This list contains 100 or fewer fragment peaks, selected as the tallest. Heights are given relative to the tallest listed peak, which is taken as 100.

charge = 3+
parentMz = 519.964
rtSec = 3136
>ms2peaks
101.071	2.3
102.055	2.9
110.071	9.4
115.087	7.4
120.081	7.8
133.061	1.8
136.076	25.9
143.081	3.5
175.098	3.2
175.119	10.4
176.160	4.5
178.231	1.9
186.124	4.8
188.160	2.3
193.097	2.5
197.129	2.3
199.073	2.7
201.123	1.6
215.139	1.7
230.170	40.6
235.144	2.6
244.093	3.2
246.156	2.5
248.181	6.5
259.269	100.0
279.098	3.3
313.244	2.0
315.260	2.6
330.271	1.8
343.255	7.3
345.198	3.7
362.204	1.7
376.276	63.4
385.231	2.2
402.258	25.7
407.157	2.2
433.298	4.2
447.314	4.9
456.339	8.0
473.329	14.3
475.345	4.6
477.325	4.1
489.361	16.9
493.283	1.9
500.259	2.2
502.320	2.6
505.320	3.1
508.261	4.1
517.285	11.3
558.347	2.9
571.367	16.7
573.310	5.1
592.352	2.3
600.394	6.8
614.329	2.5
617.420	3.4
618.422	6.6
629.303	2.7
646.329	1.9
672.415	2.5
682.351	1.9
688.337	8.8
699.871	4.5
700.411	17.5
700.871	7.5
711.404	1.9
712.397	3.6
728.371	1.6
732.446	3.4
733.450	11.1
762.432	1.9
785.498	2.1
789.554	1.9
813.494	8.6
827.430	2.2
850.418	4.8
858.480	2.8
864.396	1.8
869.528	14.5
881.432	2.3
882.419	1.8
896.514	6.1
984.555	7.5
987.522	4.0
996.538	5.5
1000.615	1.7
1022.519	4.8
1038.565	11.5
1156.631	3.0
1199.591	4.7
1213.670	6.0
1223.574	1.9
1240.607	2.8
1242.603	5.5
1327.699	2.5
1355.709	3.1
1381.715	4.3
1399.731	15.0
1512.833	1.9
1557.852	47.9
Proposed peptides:
1. (tmt)-LLN(deam)EIVEN(deam)ARR - firm
Elemental formula: C64[13C]4H117N18[15N]O22
Matched intensity: 23%
Cleavages seen: 9 of 10
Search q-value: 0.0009
Peak assignments:
y1: 175.119
y3: 402.258
y4: 517.285
y5: 646.329
y7: 858.480
y8: 987.522
b1: 343.255
b2: 456.339
b3: 571.367
b4: 700.411
b5: 813.494
b8: 1156.631
y3-NH3: 385.231
y4-NH3: 500.259
y5-NH3: 629.303
y6-NH3: 728.371
a1: 315.260
a4: 672.415
a5: 785.498
immonium E: 102.055
cleaved tag: 230.170

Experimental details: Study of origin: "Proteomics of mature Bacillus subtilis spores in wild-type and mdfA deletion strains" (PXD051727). Organism(s): Bacillus subtilis PY79. Recorded for this sample: strain: PY79; material: mature spores; extract: high pH reversed-phase peptide fraction; fraction: 2. Enzyme: trypsin. The mass spectrometer was Orbitrap Fusion.